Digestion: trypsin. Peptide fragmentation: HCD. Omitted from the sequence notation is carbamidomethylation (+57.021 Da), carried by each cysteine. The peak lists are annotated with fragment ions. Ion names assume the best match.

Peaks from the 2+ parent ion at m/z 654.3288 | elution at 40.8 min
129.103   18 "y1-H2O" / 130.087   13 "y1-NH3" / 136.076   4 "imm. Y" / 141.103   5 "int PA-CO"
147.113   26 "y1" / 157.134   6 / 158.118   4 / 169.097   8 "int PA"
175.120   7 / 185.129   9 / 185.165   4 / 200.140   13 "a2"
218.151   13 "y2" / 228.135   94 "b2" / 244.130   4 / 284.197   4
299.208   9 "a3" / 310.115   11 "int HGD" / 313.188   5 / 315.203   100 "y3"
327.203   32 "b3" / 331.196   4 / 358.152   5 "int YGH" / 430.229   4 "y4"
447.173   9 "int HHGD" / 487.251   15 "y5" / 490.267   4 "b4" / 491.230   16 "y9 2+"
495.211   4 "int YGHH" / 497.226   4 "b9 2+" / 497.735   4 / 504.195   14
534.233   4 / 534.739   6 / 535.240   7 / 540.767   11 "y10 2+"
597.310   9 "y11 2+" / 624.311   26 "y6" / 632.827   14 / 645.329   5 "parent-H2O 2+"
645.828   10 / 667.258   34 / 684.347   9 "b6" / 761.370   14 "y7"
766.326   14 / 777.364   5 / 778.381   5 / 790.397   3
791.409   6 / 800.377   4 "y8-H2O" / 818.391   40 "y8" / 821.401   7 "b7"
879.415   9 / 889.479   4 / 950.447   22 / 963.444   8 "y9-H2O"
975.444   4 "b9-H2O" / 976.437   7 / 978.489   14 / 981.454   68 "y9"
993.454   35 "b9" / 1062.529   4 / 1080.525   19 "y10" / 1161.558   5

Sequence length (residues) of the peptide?
Number of residues: 12.

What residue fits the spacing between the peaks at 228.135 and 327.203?
They sit 99.068 apart, and that matches valine (V) (residue mass 99.068).

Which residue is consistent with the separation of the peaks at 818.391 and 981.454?
It works out to 163.063, which fits tyrosine (Y) (residue mass 163.063).

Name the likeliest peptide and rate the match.
[Carbamyl]-ALVYGHHGDPAK
Confidence in the match: 0.99

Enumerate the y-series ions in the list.
y1, y2, y3, y4, y5, y6, y7, y8, y9, y10 and y11.